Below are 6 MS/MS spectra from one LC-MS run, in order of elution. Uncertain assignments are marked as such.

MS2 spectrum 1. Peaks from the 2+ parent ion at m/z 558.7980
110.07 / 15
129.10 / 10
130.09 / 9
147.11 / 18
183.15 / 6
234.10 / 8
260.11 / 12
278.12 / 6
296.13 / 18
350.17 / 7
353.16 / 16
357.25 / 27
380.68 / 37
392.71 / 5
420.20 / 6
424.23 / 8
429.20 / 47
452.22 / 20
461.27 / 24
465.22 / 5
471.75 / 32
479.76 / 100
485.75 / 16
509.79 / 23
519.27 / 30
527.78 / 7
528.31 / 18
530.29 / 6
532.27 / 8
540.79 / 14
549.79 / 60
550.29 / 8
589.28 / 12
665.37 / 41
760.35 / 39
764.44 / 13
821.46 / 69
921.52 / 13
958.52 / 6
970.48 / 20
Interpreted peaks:
110.07,immonium H
129.10,y1-H2O
130.09,y1-NH3
147.11,y1
278.12,b3-H2O
296.13,b3
353.16,b4
357.25,y3
380.68,b8++
420.20,b9-H2O++
424.23,a5
429.20,b9++
452.22,b5
479.76,y9++
485.75,b10++
528.31,y5
530.29,y10++
549.79,prec-H2O++
550.29,prec-NH3++
589.28,b6
665.37,y6
760.35,b8
764.44,y7
821.46,y8
958.52,y9
970.48,b10
Peptide: GTHGVHGNPLK [99%]

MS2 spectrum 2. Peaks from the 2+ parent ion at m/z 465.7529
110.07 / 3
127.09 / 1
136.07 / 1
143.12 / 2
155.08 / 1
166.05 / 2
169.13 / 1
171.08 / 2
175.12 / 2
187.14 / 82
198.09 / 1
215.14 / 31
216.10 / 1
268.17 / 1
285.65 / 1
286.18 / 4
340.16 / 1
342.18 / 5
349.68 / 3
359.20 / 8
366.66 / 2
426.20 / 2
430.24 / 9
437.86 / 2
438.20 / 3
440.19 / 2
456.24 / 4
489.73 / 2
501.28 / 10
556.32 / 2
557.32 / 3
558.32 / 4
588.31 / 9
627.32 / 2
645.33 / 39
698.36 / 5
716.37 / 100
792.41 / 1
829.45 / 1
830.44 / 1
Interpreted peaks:
175.12,y1
187.14,a2
198.09,internal-AGS-H2O
215.14,b2
216.10,internal-AGS
268.17,b3-H2O
285.65,y6-H2O++
286.18,b3
342.18,y3-NH3
349.68,y8-H2O++
359.20,y3
430.24,y4
501.28,y5
588.31,y6
627.32,y7-H2O
645.33,y7
698.36,y8-H2O
716.37,y8
829.45,y9
Peptide: TLAGSAAPSR [99%]

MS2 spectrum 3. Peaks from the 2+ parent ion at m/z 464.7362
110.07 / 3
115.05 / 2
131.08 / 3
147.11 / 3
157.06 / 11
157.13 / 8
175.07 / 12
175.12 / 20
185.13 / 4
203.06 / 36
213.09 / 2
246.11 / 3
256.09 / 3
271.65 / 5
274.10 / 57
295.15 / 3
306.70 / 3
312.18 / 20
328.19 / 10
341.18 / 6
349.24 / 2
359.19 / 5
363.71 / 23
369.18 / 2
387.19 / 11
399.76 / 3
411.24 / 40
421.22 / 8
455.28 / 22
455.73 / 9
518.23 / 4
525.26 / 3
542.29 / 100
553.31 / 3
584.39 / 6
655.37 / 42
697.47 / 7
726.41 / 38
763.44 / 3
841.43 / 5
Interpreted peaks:
110.07,immonium H
157.13,internal-AL-CO
175.07,a2
175.12,y1
185.13,internal-AL
203.06,b2
246.11,a3
256.09,b3-H2O
271.65,y4++
274.10,b3
295.15,y2-NH3
312.18,y2
328.19,y5++
359.19,a4
363.71,y6++
369.18,b4-H2O
387.19,b4
411.24,y3
421.22,y7++
455.73,prec-H2O++
518.23,b5
525.26,y4-NH3
542.29,y4
655.37,y5
726.41,y6
841.43,y7
Peptide: SDALMVHR [99%]

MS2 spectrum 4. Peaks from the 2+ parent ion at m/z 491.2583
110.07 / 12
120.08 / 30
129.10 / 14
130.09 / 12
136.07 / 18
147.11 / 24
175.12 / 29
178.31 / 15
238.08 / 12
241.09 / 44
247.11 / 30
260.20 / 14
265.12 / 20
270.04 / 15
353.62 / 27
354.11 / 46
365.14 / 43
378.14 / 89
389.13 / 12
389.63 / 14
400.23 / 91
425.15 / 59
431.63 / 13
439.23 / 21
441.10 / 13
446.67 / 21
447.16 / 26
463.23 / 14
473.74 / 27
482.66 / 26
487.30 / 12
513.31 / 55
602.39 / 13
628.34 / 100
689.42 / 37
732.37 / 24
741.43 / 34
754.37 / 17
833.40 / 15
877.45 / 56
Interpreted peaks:
175.12,y1
241.09,b3
400.23,y3
513.31,y4
628.34,y5
741.43,y6
Peptide: S(-h2o)NGIDLPQR [80%]

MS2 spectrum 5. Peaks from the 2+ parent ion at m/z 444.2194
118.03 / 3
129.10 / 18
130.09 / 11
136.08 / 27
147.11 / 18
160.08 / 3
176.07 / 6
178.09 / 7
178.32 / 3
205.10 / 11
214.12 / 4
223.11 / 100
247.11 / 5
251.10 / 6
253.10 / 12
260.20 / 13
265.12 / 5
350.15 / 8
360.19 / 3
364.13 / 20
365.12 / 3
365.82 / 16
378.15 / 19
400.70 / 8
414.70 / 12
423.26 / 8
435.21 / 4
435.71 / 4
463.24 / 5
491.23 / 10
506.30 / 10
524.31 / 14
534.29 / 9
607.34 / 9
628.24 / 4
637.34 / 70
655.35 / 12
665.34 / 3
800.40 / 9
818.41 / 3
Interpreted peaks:
129.10,y1-H2O
130.09,y1-NH3
136.08,immonium Y
147.11,y1
223.11,a2
247.11,internal-T(-h2o)Y
251.10,b2
260.20,y2
360.19,internal-T(-h2o)YL
364.13,b3-H2O
378.15,internal-YMT(-h2o)
400.70,y6++
423.26,y3
435.21,prec-H2O++
435.71,prec-NH3++
491.23,internal-MT(-h2o)YL
506.30,y4
628.24,b5
637.34,y5
800.40,y6
Peptide: SYMT(-h2o)YLK [70%]

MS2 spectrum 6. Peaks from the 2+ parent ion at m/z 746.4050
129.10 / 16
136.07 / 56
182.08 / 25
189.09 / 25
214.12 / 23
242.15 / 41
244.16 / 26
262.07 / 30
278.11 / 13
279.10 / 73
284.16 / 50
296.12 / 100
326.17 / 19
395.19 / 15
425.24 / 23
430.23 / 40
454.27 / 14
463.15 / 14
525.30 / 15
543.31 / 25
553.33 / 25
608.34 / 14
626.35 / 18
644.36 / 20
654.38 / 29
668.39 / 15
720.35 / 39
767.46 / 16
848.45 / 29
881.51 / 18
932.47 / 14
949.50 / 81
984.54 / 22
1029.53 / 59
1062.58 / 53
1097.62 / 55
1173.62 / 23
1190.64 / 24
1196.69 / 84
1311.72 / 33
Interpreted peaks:
136.07,immonium Y
182.08,y1
189.09,b2
214.12,internal-VN
242.15,internal-LQ
278.11,y2-H2O
279.10,y2-NH3
284.16,b3-H2O
296.12,y2
326.17,internal-PDI
395.19,y3
425.24,internal-PDIV
430.23,b4
454.27,internal-KPDI
525.30,b5-H2O
543.31,b5
626.35,b6-H2O
644.36,b6
720.35,y6
848.45,y7
932.47,y8-NH3
949.50,y8
984.54,b9
1062.58,y9
1097.62,b10
1173.62,y10-NH3
1190.64,y10
1196.69,b11
Peptide: TSLQLTKPDIVNY [99%]

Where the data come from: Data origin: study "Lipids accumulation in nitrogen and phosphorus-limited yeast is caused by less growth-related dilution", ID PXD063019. The study covers Yarrowia lipolytica and Rhodotorula toruloides. The sample: strain: IFO0880; material: cells; method: label-free data-dependent acquisition, Orbitrap Fusion Lumos. Digestion: trypsin. Fragmentation type: HCD.